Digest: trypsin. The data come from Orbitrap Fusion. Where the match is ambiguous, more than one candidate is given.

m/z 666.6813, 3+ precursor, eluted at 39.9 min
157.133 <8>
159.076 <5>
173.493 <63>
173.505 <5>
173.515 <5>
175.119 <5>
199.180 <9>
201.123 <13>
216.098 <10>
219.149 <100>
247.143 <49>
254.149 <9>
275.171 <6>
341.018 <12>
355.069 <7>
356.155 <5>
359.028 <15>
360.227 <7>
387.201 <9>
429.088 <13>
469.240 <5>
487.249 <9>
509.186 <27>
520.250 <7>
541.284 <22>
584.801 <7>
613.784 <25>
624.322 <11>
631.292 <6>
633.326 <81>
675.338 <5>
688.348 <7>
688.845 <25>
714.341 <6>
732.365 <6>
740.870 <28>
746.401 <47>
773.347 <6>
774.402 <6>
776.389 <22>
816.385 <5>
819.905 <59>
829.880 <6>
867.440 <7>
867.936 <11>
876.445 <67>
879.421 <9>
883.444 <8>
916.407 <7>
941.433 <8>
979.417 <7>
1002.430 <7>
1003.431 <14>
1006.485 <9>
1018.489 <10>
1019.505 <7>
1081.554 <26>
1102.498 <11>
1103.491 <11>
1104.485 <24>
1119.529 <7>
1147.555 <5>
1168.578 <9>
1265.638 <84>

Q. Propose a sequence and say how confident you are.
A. FVLSASQPSPTHPSSSIQK
Conf.: almost certain, 99%

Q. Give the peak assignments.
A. 159.076 int SA; 201.123 int LS; 216.098 int SQ; 219.149 a2; 247.143 b2; 275.171 y2; 360.227 b3; 520.250 int PSPTH; 541.284 y10^2; 584.801 y11^2; 624.322 y12-18^2; 633.326 y12^2; 675.338 b13^2; 688.348 y13-18^2; 688.845 y13-17^2; 740.870 y14^2; 746.401 y7; 776.389 y15^2; 819.905 y16^2; 867.440 y17-18^2; 867.936 y17-17^2; 876.445 y17^2; 1081.554 y10; 1265.638 y12

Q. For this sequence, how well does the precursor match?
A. Calc. m/z 666.6812, error +0.1 ppm.